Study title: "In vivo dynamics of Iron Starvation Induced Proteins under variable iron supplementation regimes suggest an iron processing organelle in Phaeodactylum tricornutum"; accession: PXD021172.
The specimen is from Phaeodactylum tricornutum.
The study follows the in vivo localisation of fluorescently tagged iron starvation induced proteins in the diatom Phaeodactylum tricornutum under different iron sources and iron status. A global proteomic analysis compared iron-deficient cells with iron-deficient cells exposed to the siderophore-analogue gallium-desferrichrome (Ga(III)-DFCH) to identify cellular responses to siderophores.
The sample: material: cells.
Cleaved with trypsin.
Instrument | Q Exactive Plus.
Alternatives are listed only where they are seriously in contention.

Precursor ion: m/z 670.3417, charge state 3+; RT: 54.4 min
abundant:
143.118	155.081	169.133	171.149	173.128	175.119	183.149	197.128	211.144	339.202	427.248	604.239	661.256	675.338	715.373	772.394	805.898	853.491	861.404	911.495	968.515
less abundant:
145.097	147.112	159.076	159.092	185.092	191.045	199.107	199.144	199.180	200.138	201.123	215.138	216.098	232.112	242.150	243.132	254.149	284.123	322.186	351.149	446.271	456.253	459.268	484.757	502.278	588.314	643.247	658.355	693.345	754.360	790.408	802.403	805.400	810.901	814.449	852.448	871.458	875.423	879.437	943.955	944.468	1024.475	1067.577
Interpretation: C[Carbamidomethyl]VDTGAPIQVPVGPD[Carbamidomethyl]TLGR
Assignment confidence: 40%
Measured neutral mass: 2008.003 Da
Annotated peaks: y1 +R = 175.119, y4 +TLG = 446.271, y6 +PD[Carbamidomethyl] = 715.373, y7 +G = 772.394, y8 +V = 871.458, y9 +P = 968.515, y9^2 = 484.757, y10 +V = 1067.577, b6 = 604.239, b10-NH3 = 1024.475, a2 = 232.112, PVG internal = 254.149, PIQ internal = 339.202